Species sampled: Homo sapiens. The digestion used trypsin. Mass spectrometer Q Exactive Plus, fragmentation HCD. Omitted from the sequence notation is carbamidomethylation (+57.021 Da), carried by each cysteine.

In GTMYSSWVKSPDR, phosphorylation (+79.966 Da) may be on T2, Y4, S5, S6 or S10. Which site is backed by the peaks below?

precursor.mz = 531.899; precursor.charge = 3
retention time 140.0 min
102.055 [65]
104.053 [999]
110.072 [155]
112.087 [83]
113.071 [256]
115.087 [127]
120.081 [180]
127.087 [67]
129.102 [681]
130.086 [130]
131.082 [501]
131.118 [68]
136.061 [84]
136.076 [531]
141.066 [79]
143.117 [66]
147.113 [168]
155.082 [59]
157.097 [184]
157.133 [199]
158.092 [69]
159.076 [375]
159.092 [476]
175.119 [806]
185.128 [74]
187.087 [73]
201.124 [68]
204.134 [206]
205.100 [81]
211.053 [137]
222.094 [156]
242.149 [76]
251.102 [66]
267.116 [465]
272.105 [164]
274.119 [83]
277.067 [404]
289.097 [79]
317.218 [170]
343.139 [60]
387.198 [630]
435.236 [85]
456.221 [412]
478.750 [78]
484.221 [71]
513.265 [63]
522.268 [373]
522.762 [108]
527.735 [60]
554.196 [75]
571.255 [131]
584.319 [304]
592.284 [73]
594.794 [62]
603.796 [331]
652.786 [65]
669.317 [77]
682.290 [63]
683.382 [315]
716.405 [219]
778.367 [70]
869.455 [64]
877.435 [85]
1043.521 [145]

The observation of y7²⁺ at 484.221, y4 at 554.196 and y5 at 682.290 is consistent with S10 and inconsistent with S6. Evidence: y7²⁺ at 484.221, y4 at 554.196 and y5 at 682.290. Fits S10. Does not fit S5. The site that agrees with y7²⁺ at 484.221, y4 at 554.196 and y9²⁺ at 571.255 is S10 and not Y4. The site is S10, and the peptide is written GTMYSSWVKS[Phospho]PDR.

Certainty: 99%
Peak identities: 175.119 [y1], 387.198 [y3], 554.196 [y4], 682.290 [y5], 484.221 [y7²⁺], 527.735 [y8²⁺], 571.255 [y9²⁺], 652.786 [y10²⁺], 159.076 [b2], 158.092 [y1-NH3], 456.221 [y4-H3PO4], 584.319 [y5-H3PO4], 683.382 [y6-H3PO4], 869.455 [y7-H3PO4], 435.236 [y7-H3PO4²⁺], 478.750 [y8-H3PO4²⁺], 1043.521 [y9-H3PO4], 522.268 [y9-H3PO4²⁺], 669.317 [y11-H3PO4²⁺], 141.066 [b2-H2O], 272.105 [b3-H2O], 131.082 [a2], 251.102 [YS internal], 274.119 [SW internal], 104.053 [immonium M], 112.087 [immonium R-NH3], 136.076 [immonium Y], 159.092 [immonium W]